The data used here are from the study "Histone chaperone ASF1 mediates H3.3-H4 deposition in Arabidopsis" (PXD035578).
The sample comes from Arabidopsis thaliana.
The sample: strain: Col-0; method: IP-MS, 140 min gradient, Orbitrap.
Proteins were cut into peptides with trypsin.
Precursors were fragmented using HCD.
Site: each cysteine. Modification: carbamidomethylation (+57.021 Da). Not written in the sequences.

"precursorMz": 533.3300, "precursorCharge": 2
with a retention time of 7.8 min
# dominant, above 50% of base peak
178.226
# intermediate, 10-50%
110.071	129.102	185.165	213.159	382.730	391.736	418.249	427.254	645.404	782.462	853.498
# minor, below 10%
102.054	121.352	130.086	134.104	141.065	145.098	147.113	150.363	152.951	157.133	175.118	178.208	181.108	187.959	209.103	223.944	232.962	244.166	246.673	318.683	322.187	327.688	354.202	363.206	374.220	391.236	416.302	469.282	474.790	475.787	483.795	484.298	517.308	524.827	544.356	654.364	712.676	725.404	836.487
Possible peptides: {"VLAHTQIRK": "99%"}
Calculated monoisotopic mass: 1064.6455 Da | Precursor mass error: -0.0 ppm | Matched intensity: 53% | Cleavages seen: 7 of 8 | Observed mass: 1064.645 Da
Assigned peaks: 110.071 (Imm-H), 129.102 (y1-18), 130.086 (y1-17), 147.113 (y1), 181.108 (AH-28 internal), 185.165 (a2), 209.103 (AH internal), 213.159 (b2), 322.187 (LAH internal), 382.730 (y6-18(2+)), 391.736 (y6(2+)), 416.302 (y3), 418.249 (y7-18(2+)), 427.254 (y7(2+)), 474.790 (y8-18(2+)), 483.795 (y8(2+)), 484.298 (y8(2+) 13C), 544.356 (y4), 645.404 (y5), 782.462 (y6), 853.498 (y7)